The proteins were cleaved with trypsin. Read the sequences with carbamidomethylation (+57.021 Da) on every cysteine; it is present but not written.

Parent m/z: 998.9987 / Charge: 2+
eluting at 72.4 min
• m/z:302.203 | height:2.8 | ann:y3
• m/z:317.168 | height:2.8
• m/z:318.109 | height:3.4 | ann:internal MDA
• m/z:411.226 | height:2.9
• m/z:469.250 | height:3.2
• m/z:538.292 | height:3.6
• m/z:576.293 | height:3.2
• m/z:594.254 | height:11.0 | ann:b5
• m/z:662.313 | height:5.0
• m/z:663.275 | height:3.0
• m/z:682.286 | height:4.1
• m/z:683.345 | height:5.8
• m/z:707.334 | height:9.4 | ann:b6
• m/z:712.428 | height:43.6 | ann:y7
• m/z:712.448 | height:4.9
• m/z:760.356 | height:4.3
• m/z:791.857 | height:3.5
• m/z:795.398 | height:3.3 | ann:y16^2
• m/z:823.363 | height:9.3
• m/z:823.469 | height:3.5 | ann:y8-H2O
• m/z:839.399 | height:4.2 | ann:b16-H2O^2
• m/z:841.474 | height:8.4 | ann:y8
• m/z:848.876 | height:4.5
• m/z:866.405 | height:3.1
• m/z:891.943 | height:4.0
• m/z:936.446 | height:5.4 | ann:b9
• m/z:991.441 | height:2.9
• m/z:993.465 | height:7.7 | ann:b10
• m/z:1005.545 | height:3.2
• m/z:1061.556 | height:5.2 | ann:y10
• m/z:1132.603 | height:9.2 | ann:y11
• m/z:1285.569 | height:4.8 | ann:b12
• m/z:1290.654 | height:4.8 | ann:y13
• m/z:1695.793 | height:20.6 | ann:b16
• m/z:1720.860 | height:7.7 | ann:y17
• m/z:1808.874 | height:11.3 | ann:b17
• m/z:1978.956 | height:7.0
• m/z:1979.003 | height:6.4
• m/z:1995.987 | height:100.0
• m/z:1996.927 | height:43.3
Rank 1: YIMDAISAAGYEPGKQIGI (very high, 99%)
Monoisotopic mass: 1995.9976 Da | Error: -7.4 ppm | Intensity explained: 42% | Bonds covered: 11 of 18 | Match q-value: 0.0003 | Neutral mass: 1995.983 Da | Specificity: one end was not made by the enzyme